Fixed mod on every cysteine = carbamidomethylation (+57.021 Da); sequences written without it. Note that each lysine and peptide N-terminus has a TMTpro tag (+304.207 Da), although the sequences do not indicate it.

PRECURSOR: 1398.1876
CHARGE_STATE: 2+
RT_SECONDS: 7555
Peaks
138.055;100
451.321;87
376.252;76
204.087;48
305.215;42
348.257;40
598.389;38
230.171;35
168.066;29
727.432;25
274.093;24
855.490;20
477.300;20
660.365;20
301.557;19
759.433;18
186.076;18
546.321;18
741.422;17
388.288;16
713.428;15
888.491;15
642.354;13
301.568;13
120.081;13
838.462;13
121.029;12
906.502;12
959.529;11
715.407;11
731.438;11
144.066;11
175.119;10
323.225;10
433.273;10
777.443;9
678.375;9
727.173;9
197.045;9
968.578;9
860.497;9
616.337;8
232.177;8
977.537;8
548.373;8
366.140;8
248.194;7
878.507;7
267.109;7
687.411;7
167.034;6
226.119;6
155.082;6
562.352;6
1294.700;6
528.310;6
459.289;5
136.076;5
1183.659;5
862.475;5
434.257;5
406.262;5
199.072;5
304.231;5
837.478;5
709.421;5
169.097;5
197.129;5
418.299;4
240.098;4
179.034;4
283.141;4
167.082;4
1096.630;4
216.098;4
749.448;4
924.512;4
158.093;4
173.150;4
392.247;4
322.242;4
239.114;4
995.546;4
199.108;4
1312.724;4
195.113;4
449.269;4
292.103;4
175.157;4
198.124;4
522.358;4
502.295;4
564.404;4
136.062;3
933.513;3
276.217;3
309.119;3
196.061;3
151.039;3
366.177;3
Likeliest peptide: ATS[+79.9663]NVFAM[+15.9949]FDQSQIQEFK [moderate]; or ATSNVFAM[+15.9949]FDQS[+79.9663]QIQEFK [very weak]
The peaks do not settle the modification site.
Fragment assignments (top candidate): y1 at 451.321 | y2 at 598.389 | y3 at 727.432 | y4 at 855.490 | y5 at 968.578 | y6 at 1096.630 | y7 at 1183.659 | b1 at 376.252 | b2 at 477.300 | y3-H2O at 709.421 | y4-H2O at 837.478 | y4-NH3 at 838.462 | y8-NH3 at 1294.700 | b2-H2O at 459.289 | b3-H3PO4 at 546.321 | b4-H3PO4 at 660.365 | b5-H3PO4 at 759.433 | b6-H3PO4 at 906.502 | b7-H3PO4 at 977.537 | a1 at 348.257 | immonium F at 120.081 | whole tag at 305.215

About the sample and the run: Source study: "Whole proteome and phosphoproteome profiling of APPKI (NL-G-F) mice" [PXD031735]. Organism of origin: Mus musculus. Digestion was done with trypsin. Measured on Q Exactive HF (HCD).